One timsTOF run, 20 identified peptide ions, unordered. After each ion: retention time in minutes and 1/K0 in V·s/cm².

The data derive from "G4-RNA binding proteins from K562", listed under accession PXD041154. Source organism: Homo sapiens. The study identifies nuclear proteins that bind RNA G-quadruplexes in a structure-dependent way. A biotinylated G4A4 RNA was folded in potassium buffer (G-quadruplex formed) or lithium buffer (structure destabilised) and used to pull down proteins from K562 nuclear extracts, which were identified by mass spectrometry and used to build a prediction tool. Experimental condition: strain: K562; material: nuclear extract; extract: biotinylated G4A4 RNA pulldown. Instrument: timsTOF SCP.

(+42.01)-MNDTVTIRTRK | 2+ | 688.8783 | 15.8 min | 0.999
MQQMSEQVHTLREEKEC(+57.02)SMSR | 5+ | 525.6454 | 15.6 min | 0.830
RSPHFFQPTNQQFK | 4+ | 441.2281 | 17.5 min | 0.758
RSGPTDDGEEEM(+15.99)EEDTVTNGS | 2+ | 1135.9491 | 14.8 min | 1.132
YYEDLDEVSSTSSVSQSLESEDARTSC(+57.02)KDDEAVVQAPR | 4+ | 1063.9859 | 26.7 min | 1.138
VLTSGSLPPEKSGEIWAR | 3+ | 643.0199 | 23.7 min | 0.862
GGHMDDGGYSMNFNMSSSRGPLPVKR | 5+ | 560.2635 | 22.7 min | 0.842
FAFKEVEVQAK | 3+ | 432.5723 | 21.2 min | 0.754
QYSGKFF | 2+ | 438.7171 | 24.1 min | 0.770
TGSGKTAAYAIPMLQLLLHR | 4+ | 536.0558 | 40.9 min | 0.846
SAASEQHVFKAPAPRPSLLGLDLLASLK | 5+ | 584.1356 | 36.8 min | 0.868
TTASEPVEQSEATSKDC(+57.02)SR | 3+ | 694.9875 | 10.5 min | 0.884
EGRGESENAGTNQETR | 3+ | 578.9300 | 6.0 min | 0.760
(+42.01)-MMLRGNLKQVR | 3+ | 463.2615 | 22.1 min | 0.775
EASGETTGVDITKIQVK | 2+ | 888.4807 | 21.6 min | 1.147
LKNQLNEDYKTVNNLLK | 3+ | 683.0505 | 25.7 min | 0.934
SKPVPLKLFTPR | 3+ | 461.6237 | 21.0 min | 0.771
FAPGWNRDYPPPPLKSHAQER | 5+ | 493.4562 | 18.4 min | 0.816
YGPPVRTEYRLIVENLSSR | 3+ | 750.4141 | 30.6 min | 0.936
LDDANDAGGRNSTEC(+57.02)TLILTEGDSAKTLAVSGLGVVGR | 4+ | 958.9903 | 35.1 min | 1.146